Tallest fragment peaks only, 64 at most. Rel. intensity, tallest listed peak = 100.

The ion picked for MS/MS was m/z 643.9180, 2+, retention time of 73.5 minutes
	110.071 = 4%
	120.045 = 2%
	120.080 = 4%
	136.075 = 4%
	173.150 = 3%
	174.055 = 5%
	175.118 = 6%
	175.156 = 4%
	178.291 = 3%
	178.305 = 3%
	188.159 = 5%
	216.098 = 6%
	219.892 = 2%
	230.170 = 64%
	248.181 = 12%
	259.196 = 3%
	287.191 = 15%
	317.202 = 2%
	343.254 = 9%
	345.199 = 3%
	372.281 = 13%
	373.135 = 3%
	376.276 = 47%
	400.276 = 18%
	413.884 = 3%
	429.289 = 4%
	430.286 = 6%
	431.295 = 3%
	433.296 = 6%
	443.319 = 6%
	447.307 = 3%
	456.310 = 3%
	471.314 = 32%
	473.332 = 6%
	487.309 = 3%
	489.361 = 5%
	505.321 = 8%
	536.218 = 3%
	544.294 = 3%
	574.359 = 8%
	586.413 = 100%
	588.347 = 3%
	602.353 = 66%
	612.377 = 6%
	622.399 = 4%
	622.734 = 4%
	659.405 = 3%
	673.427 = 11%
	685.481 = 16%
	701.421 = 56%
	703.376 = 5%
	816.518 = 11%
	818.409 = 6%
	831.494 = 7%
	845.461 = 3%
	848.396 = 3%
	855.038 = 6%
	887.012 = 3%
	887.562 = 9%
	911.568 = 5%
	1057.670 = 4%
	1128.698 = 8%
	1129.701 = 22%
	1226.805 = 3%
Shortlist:
#1 (tmt)-GLAMVPLK(tmt) (confidence 99%)
Calculated monoisotopic mass: 1285.8198 Da
Precursor error: +1.3 ppm
Matched intensity: 68%
Protein: Aldehyde oxidase (AOX1, Q06278)
Observed mass: 1285.821 Da
Order not shown by the fragments: none
Explained peaks:
cleaved tag 230.170
a1 259.196
b1 287.191
a2 372.281
y1 376.276
b2 400.276
a3 443.319
b3 471.314
y2 489.361
a4 574.359
y3 586.413
b4 602.353
a5 673.427
y4 685.481
b5 701.421
y5 816.518
y6 887.562
b7 911.568

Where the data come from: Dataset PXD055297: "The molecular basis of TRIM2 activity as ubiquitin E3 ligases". The study's record names Homo sapiens and Mus musculus. Recorded for this sample: method: TMT isobaric labelling, high pH reversed-phase fractionation, nanoLC-MS/MS DDA; fraction: fraction 7. The sample was digested using trypsin. Acquired with HCD fragmentation.